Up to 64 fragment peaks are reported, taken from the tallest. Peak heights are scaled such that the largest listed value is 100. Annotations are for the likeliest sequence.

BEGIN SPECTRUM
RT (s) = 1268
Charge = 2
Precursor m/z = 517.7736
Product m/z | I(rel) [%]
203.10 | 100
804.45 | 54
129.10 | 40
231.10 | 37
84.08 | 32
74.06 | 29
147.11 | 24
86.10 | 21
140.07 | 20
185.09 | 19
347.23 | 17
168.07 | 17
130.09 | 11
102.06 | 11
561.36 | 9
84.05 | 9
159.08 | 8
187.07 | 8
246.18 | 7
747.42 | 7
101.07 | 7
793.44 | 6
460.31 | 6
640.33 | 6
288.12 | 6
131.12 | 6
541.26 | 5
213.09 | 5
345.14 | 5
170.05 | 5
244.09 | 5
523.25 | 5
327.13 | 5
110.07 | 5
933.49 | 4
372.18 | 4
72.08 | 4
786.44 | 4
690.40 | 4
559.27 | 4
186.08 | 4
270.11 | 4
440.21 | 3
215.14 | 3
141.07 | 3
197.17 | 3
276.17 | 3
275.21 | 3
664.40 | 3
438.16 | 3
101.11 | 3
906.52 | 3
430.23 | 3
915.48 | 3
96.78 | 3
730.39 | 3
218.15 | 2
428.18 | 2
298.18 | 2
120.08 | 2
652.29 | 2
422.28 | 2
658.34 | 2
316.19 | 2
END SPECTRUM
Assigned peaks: 147.11 is y1, 246.18 is y2, 347.23 is y3, 460.31 is y4, 561.36 is y5, 690.40 is y6, 747.42 is y7, 804.45 is y8, 933.49 is y9, 231.10 is b2, 288.12 is b3, 345.14 is b4, 129.10 is y1-H2O, 130.09 is y1-NH3, 730.39 is y7-NH3, 786.44 is y8-H2O, 915.48 is y9-H2O, 213.09 is b2-H2O, 270.11 is b3-H2O, 327.13 is b4-H2O, 74.06 is a1, 203.10 is a2, 159.08 is int EG-CO, 187.07 is int EG, 215.14 is int TL, 244.09 is int EGG, 298.18 is int TLT-H2O, 316.19 is int TLT, 72.08 is immonium V, 84.05 is immonium E-H2O, 84.08 is immonium K-NH3, 86.10 is immonium L/I, 101.11 is immonium K, 102.06 is immonium E
Potential peptides:
#1 TEGGETLTVK [almost certain]
Modified residues: none | Molecular formula: C43H75N11O18 | Precursor mass error: +3.4 ppm | Matched intensity: 76% | Backbone bonds with an ion: 9 of 9 | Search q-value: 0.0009 | Order taken from the database: none

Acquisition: The sample: extract: ammonium bicarbonate protein extract, tryptic digest. Digestion: trypsin. Measured on Q Exactive (HCD).